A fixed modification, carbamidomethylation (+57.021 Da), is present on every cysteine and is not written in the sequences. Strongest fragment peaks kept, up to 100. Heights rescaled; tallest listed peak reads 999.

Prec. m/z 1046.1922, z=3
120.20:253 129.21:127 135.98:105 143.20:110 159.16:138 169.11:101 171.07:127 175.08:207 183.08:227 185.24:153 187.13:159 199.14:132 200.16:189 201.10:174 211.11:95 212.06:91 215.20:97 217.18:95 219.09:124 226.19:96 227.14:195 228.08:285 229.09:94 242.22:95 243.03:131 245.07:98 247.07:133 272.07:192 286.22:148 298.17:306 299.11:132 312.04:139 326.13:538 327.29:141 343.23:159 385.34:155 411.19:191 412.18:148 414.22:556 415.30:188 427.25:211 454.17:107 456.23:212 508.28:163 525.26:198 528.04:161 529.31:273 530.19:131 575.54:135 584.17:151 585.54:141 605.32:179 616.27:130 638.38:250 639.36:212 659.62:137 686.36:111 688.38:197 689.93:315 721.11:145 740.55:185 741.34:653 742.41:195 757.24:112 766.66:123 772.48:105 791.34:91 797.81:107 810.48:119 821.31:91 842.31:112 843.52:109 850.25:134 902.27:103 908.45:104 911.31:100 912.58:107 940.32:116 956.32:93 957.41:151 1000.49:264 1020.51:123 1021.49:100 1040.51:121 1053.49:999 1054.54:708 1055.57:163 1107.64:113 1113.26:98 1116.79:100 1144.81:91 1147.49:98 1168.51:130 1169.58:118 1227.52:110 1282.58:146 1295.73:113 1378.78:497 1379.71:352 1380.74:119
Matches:
- INPEALGNM[+15.9949]LSAFVAITPLDPSQPDDAPAR (0.99)
Mods: oxidation on M9
Formula: C137H218N36O46S
Precursor error: +0.0 ppm
Bond coverage: 14 of 29
Order taken from the database: I1-N2, P3-E4, G7-A12, F13-I16, P18-L19, P21-Q23, P24-D25, P28-A29
Interpreted peaks:
- Imm-F, 120.20
- y1, 175.08
- a2, 200.16
- b2-17, 211.11
- b2, 228.08
- y3-17, 326.13
- y3, 343.23
- y4, 414.22
- y4 iso1, 415.30
- b4, 454.17
- b5-17, 508.28
- b5, 525.26
- y5, 529.31
- b6, 638.38
- y13^2, 689.93
- y14^2, 740.55
- y7, 741.34
- y7 iso1, 742.41
- y9 or b9, 956.32
- p-18^3, 1040.51
- y10, 1053.49
- y10 iso1, 1054.54
- y11, 1168.51
- y11 iso1, 1169.58
- b12, 1227.52
- y13, 1378.78
- y13 iso1, 1379.71

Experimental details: Sample origin: Mycolicibacterium smegmatis. Sample details: material: whole cells; medium: Middlebrook 7H9; time: mid-exponential phase (OD600 0.8); genotype: nagA deletion mutant. The proteins were cleaved with trypsin. Mass spectrometer: Orbitrap Fusion. Fragment masses are of low resolution, good to about 0.5 m/z.